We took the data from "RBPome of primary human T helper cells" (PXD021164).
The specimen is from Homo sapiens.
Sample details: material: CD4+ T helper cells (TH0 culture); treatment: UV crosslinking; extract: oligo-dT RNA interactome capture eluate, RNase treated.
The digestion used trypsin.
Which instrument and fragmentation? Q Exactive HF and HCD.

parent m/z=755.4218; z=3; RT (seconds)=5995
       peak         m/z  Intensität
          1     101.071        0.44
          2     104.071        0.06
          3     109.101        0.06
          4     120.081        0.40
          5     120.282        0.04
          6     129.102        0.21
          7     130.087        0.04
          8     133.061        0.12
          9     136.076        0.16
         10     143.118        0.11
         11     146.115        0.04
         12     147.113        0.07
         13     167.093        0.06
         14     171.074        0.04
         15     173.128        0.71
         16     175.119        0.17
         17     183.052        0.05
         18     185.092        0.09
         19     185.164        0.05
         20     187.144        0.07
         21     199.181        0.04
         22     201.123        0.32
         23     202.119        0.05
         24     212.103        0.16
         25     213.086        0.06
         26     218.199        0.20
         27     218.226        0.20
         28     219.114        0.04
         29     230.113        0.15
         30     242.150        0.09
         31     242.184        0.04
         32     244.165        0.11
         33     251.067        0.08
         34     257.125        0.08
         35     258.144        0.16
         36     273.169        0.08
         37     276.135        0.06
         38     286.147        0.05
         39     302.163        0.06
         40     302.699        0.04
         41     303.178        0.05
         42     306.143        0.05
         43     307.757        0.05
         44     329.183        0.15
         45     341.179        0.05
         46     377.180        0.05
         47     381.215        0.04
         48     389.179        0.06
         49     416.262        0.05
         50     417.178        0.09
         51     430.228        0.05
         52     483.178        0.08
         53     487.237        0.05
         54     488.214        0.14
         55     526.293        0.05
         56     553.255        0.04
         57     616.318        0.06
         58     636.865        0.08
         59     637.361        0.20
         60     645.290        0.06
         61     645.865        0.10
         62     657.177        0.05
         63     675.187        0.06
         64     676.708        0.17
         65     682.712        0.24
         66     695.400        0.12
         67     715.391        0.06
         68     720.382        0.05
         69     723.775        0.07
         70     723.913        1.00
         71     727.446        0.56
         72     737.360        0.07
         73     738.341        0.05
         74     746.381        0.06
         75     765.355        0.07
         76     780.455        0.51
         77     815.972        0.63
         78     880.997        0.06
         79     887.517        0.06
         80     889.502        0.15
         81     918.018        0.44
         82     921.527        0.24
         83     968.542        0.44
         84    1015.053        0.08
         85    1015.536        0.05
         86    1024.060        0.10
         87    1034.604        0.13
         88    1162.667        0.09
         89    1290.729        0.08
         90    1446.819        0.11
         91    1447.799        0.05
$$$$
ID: SLQTGFAIGVQQLH(cam)PTLIQR
ID confidence: very likely, 90%
Runners-up: n/a
Theoretical neutral mass: 2263.2437 Da; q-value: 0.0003; From protein: RNA-binding protein 38 (RBM38, Q9H0Z9); Location: 117-136; Observed mass: 2263.244 Da
Peak annotations: 101.071 [Q immonium] | 120.081 [F immonium] | 173.128 [a2] | 175.119 [y1] | 201.123 [b2] | 202.119 [internal-QT-28] | 212.103 [internal-QT-18] | 219.114 [internal-FA] | 230.113 [internal-QT] | 242.150 [internal-LQ] | 257.125 [internal-QQ] | 276.135 [internal-GFA] | 303.178 [y2] | 306.143 [internal-TGF] | 329.183 [b3] | 377.180 [internal-TGFA] | 416.262 [y3] | 430.228 [b4] | 636.865 [y10-18^2] | 645.865 [y10^2] | 695.400 [y11^2] | 723.913 [y12^2] | 727.446 [y6] | 780.455 [y13^2] | 815.972 [y14^2] | 880.997 [y15-17^2] | 889.502 [y15^2] | 918.018 [y16^2] | 921.527 [y7] | 968.542 [y17^2] | 1024.060 [y18-17^2] | 1034.604 [y8] | 1162.667 [y9] | 1290.729 [y10] | 1446.819 [y12]